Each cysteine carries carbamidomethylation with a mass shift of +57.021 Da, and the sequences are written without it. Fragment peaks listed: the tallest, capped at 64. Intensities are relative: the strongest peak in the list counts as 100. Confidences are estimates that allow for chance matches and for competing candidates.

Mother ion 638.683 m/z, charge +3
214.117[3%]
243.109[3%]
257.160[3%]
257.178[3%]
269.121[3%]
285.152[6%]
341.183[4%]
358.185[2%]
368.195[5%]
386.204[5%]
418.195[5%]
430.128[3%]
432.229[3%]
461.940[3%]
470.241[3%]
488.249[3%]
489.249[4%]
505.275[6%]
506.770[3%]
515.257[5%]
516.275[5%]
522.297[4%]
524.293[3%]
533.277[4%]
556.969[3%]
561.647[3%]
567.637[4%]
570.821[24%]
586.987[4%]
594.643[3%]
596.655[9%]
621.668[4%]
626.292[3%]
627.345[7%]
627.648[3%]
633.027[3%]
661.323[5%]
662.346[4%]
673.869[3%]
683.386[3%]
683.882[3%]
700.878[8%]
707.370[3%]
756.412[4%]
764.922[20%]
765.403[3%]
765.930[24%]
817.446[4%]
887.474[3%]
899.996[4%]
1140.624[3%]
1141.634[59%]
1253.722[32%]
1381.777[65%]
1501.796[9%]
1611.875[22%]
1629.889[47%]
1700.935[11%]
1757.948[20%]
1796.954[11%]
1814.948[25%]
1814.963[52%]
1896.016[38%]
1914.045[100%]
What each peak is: 522.297 (y(8)++) | 1140.624 (y(9) +P) | 570.821 (y(9)++) | 1253.722 (y(10) +I) | 1381.777 (y(11) +Q) | 764.922 (y(12)++ +F) | 1629.889 (y(13) +T) | 1700.935 (y(14) +A) | 1757.948 (y(15) +G) | 1814.963 (y(16) +G) | 214.117 (b(3) +VGG) | 285.152 (b(4) +A) | 386.204 (b(5) +T) | 533.277 (b(6) +F) | 661.323 (b(7) +Q) | 1611.875 (y(13)-H2O) | 1796.954 (y(16)-H2O) | 368.195 (b(5)-H2O) | 515.257 (b(6)-H2O) | 756.412 (b(8)-H2O) | 257.160 (a(4)) | 505.275 (a(6)) | 1914.045 (precursor) | 470.241 (int QIPM)
Plausible peptides:
#1 VGGATFQIPMQIRPDRK (prob. 99%)
Molecular formula: C84H140N26O23S; Calculated monoisotopic mass: 1913.0305 Da; Bonds covered: 9 of 16; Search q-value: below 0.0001; Protein match: Small ribosomal subunit protein uS7 (rpsG, A5FMY4); Protein positions: 82-98; Organism: Flavobacterium johnsoniae; Order not shown by the fragments: M10-K17

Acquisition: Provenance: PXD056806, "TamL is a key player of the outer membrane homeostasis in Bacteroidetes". Species: Flavobacterium johnsoniae. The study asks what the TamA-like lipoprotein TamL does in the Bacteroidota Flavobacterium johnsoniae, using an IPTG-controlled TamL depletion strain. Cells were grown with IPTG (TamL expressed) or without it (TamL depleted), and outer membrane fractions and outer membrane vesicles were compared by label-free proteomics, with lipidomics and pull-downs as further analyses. Experimental condition: medium: CYE medium. Proteins were proteolysed with trypsin. MS used: timsTOF Pro.